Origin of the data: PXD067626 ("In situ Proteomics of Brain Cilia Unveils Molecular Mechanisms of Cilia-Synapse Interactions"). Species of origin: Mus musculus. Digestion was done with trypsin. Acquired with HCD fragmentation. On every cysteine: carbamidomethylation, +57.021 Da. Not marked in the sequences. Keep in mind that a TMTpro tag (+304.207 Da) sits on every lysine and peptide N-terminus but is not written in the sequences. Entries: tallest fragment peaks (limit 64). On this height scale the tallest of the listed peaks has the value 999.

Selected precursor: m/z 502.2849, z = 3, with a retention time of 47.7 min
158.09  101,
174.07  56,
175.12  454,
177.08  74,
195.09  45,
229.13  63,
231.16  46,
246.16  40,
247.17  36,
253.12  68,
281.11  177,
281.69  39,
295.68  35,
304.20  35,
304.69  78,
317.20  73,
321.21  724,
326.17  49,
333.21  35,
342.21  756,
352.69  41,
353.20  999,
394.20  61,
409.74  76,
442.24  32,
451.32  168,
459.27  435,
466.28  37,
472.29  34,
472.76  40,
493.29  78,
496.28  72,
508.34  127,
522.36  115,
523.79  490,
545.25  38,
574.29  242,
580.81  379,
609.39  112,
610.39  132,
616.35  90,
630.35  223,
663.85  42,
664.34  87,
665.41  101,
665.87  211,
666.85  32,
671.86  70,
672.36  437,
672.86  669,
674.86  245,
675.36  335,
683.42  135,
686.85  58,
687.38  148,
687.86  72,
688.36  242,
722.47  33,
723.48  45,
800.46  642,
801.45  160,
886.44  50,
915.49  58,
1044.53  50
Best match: REDLLN[Deamidated]NVAR - high, 99%
Mods: deamidation on N6 | Molecular formula: C57[13C]7H110N18[15N]2O21 | Calculated monoisotopic mass: 1503.8330 Da | Intensity explained: 46% | Bonds covered: 9 of 9 | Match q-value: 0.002 | Neutral mass: 1503.833 Da
Marked peaks: b3++ 353.20, y7+ 800.46, b6++ 523.79, y1+ 175.12, y4+ 459.27, b7++ 580.81, y5+ 574.29, b3-NH3+ 688.36, b8++ 630.35, b9++ 665.87, y6+ 687.38, y1-NH3+ 158.09, b4++ 409.74, prec-H2O+++ 496.28, y2-NH3+ 229.13, y8+ 915.49, y9+ 1044.53, b1++ 231.16, y2+ 246.16, b5++ 466.28, b2++ 295.68, y4-NH3+ 442.24